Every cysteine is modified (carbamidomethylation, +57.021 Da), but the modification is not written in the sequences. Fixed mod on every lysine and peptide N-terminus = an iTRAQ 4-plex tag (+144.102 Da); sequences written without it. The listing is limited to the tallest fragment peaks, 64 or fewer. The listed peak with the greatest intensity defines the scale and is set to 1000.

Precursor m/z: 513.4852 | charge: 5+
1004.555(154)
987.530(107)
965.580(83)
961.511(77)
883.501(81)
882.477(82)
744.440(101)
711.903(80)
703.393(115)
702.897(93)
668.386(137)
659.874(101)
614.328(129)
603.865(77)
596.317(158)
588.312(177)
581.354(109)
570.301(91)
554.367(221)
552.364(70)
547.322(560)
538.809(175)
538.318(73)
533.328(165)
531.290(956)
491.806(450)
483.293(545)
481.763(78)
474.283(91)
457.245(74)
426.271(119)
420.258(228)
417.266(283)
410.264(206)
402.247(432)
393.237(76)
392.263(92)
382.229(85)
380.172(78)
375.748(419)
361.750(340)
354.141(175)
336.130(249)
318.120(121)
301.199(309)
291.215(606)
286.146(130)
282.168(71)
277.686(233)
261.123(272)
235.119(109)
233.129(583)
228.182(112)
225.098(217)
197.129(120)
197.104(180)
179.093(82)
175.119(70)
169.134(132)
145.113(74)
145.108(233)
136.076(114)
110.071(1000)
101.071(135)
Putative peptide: HKPVTNQIESHPYLT[Dehydrated]QEK, probability 85%; or something unlisted, probability 15%
PTMs: dehydration on T15
Precursor mass error: -0.9 ppm
From protein: Aldo-keto reductase family 1 member B7 (Akr1b7, P21300)
Organism: Mus musculus
Neutral mass: 2562.390 Da
Stretches of unproven order: P3-V4, P12-Y13, L14-Q16
Interpreted peaks: Q immonium (101.071), H immonium (110.071), Y immonium (136.076), intact tag (145.108), int. PV-CO (169.134), int. SH-CO (197.104), int. PV (197.129), int. SH (225.098), int. PY-CO (233.129), int. HP (235.119), int. PY (261.123), b2++ (277.686), b1+ (282.168), y1+ (291.215), int. ESH-H2O (336.130), int. ESH (354.141), b4++ (375.748), y2-H2O+ (402.247), b5-H2O++ (417.266), y2+ (420.258), b5++ (426.271), int. TNQI (457.245), b6-H2O++ (474.283), b6++ (483.293), y3-NH3+ (531.290), b7-H2O++ (538.318), b7-NH3++ (538.809), b7++ (547.322), b2+ (554.367), b8++ (603.865), y4-NH3+ (614.328), b9-NH3++ (659.874), b9++ (668.386), b10-H2O++ (702.897), b10-NH3++ (703.393), b10++ (711.903), y5+ (744.440), b6+ (965.580), y7-NH3+ (987.530), y7+ (1004.555)

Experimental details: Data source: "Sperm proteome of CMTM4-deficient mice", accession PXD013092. Species of origin: Mus musculus. The digesting enzyme was trypsin. Measurements were performed with Q Exactive as the instrument.